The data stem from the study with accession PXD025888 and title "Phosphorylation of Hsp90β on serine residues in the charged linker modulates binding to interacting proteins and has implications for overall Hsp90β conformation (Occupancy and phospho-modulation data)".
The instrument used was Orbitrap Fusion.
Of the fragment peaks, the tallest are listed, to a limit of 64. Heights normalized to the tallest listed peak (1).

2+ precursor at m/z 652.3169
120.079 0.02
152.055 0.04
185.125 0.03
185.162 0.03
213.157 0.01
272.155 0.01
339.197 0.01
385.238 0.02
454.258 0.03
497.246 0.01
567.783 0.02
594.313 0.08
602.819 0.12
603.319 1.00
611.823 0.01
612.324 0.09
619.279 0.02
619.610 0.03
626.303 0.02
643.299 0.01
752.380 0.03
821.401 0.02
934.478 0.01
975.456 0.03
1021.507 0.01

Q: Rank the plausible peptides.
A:
- VLSNR[+10.0083]GDS[+79.9663]LSR[+10.0083] - high

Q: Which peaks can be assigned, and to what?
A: 603.32 [precursor-H3PO4^2]; 752.38 [b7]; 185.13 [y1]; 185.16 [a2]; 454.26 [y4-H3PO4]; 821.40 [b8-H3PO4]; 385.24 [y3]; 626.30 [y6-H3PO4]; 643.30 [precursor-H2O^2]; 934.48 [b9-H3PO4]; 1021.51 [b10-H3PO4]; 272.16 [y2]; 497.25 [y9-H3PO4^2]; 213.16 [b2]

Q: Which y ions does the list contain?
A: y1, y2 and y3.